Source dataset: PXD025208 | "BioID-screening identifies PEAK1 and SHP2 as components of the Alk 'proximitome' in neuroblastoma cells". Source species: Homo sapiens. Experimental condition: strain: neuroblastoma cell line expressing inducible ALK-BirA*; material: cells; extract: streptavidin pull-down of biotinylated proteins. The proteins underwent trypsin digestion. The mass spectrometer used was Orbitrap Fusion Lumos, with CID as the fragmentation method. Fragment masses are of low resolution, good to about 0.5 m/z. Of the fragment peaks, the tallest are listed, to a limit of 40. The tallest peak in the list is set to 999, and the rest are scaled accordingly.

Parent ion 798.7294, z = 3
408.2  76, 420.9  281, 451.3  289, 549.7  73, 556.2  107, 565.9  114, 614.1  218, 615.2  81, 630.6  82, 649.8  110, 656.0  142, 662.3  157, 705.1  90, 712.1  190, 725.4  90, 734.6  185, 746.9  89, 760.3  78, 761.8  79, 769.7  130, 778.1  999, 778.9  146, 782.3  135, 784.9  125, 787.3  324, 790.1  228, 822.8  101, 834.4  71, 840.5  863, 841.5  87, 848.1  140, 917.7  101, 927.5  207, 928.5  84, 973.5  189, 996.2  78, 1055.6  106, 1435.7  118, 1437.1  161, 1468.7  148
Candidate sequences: {"HQELQAMQMELQSPEYK[TMTpro]": "highly likely"}
Bonds covered: 6 of 16 | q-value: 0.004 | Order not shown by the fragments: H1-M9, P14-Y16
Matched peaks:
ion	m/z
y4++	420.9
y1	451.3
b9++	549.7
b10++	614.1
y8++	649.8
y3-H2O or b12-H2O++	725.4
b12++	734.6
b13++	778.1
y4	840.5
y4 13C	841.5
y5	927.5
y5 13C	928.5
y6	1055.6